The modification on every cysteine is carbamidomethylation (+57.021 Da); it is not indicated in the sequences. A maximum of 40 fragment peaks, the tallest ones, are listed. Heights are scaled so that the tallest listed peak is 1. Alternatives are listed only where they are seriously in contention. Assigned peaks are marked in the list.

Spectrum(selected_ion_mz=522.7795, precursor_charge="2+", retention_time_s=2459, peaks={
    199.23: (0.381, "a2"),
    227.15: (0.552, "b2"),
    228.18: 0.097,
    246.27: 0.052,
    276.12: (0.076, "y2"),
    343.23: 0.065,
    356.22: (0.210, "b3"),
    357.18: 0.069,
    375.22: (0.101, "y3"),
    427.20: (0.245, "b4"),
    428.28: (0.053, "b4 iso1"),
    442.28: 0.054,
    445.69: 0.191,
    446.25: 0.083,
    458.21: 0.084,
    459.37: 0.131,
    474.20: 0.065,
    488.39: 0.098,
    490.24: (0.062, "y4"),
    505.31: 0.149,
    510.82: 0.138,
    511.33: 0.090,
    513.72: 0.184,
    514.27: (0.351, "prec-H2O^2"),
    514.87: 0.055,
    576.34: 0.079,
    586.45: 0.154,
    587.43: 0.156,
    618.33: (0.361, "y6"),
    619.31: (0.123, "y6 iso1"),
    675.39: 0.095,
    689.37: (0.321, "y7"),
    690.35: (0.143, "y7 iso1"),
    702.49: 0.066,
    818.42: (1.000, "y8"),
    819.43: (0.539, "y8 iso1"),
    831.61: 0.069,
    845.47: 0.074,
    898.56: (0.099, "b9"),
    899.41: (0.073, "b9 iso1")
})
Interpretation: LLEAGADVEK
Certainty: almost certain, 99%
Calculated monoisotopic mass: 1043.5499 Da; Mass error: -5.2 ppm; Explained intensity: 67%; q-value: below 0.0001; Protein match: AAA+ ATPase domain-containing protein (AB1Y20_001654, A0AB34KE80); Protein positions: 3073-3082; Taxon: Prymnesium parvum

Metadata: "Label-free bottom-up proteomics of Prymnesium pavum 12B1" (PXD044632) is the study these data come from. The sample was sourced from Prymnesium parvum. Sample conditions: strain: 12B1; material: lyophilized cell pellet; extract: tryptic peptides (urea/SDS lysate). The protease used was trypsin. MS/MS on Orbitrap Fusion, fragmentation by CID. Fragment masses are of low resolution, good to about 0.5 m/z.